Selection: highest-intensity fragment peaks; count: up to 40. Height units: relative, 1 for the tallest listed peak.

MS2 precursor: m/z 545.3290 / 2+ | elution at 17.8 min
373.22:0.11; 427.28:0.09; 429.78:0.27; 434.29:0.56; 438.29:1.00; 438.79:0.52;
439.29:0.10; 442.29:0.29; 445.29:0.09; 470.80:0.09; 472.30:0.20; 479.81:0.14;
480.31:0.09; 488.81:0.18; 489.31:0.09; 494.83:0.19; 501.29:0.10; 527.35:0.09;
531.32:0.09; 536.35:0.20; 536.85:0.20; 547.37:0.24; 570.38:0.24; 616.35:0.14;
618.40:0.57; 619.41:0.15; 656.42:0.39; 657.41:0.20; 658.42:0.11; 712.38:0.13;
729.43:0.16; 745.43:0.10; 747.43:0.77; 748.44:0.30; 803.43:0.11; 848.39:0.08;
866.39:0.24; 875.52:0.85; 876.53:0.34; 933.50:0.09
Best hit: TLKEAIKSSL, probability 99%
Calculated mass: 1088.6441 Da
Intensity explained: 62%
Bond coverage: 6 of 9
Protein: Proteasome subunit alpha type-5 (PSMA5, P28066)
Measured neutral mass: 1088.643 Da
Specificity: one end was not made by the enzyme
Fragment annotation: {"y4": 434.29, "y5": 547.37, "y6": 618.40, "y7": 747.43, "y8": 875.52, "y8(2+)": 438.29, "y9(2+)": 494.83, "b4": 472.30, "b6": 656.42, "y7-H2O": 729.43, "precursor-H2O(2+)": 536.35, "y6 iso1": 619.41, "b6 iso1": 657.41, "y7 iso1": 748.44, "y8 iso1": 876.53}

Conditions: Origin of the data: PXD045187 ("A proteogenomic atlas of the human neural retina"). This sample is of Homo sapiens origin. Sample details: material: neural retina; clinical group: healthy (no visual impairment). Digestion enzyme: chymotrypsin. Recorded on timsTOF Pro 2. Expect fragment mass errors of up to 0.5 m/z.